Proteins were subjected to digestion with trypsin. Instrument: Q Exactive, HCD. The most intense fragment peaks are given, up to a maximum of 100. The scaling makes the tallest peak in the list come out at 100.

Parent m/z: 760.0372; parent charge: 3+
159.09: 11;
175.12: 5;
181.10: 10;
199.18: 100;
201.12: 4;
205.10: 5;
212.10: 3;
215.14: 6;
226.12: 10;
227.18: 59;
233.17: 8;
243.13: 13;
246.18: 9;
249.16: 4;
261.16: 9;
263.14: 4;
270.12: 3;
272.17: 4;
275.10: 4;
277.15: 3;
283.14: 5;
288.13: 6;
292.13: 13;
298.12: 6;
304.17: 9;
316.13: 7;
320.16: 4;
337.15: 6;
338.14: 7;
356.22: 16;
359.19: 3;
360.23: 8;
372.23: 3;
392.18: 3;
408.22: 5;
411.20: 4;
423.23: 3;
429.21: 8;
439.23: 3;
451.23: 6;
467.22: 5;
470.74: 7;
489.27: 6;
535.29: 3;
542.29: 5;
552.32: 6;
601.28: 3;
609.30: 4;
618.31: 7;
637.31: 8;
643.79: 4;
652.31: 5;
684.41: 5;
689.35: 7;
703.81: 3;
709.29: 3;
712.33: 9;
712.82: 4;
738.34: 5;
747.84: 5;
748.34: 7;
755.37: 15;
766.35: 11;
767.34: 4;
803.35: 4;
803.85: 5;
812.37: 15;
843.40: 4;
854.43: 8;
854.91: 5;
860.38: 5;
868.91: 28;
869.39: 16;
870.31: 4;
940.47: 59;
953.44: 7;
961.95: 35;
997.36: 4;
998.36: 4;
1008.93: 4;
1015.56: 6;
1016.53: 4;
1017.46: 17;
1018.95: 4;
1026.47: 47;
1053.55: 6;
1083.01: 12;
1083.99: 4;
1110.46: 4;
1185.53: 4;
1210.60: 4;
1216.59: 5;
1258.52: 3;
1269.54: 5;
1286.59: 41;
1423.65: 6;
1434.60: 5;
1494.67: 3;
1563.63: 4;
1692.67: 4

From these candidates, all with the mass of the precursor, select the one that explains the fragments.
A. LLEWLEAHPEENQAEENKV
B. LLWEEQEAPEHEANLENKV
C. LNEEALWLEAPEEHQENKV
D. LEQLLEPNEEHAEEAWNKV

The answer is A.

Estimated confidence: 99%
Matched peaks: 159.09 Imm-W, 199.18 a2, 215.14 int. LE-CO, 227.18 b2, 243.13 int. LE, 246.18 y2, 288.13 int. EW-CO, 298.12 int. EW-H2O, 316.13 int. EW, 338.14 int. EAH, 356.22 b3, 360.23 y3, 429.21 int. LEW, 451.23 int. LEAH, 489.27 y4, 601.28 y5-NH3, 618.31 y5, 689.35 y6, 703.81 y12-NH3++, 712.33 y12++, 803.85 y14-NH3++, 812.37 y14++, 868.91 y15++, 953.44 y16-NH3++, 961.95 y16++, 1017.46 y17-H2O++, 1026.47 y17++, 1083.01 y18++, 1286.59 y11, 1423.65 y12, 1494.67 y13